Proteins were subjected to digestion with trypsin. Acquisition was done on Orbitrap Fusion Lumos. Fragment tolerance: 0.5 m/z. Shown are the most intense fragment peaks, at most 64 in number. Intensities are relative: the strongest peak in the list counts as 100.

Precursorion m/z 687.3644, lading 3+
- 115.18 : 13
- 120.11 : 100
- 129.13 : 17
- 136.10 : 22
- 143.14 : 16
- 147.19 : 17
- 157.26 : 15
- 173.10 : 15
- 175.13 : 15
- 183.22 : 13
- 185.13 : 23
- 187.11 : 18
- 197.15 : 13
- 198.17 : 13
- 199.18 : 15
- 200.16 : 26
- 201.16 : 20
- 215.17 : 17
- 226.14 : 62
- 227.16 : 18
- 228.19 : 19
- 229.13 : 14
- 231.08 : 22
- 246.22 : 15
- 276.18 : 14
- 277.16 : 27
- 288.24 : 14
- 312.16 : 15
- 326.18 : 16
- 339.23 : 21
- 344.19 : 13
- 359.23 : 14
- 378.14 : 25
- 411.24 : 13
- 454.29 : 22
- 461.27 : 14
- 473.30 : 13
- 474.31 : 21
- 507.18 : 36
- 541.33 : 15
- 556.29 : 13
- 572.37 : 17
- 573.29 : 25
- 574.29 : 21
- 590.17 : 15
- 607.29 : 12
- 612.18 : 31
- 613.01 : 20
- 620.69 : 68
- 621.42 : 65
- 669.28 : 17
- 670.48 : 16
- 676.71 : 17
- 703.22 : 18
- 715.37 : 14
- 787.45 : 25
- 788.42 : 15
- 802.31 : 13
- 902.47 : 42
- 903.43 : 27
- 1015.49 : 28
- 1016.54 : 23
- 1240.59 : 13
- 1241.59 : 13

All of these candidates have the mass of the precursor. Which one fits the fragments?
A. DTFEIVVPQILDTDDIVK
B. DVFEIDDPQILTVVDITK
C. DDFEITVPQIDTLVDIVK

It is C, DDFEITVPQIDTLVDIVK. b and y ions with a match: 4 for A, 3 for B and 16 for C.

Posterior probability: 99%
Peak assignments: 120.11 = immonium F; 129.13 = y1-H2O; 147.19 = y1; 228.19 = y2-H2O; 231.08 = b2; 246.22 = y2; 359.23 = y3; 378.14 = b3; 474.31 = y4; 507.18 = b4; 572.37 = y10^2; 573.29 = y5; 620.69 = y11^2; 787.45 = y7; 788.42 = y7+i; 902.47 = y8; 903.43 = y8+i; 1015.49 = y9; 1016.54 = y9+i; 1240.59 = y11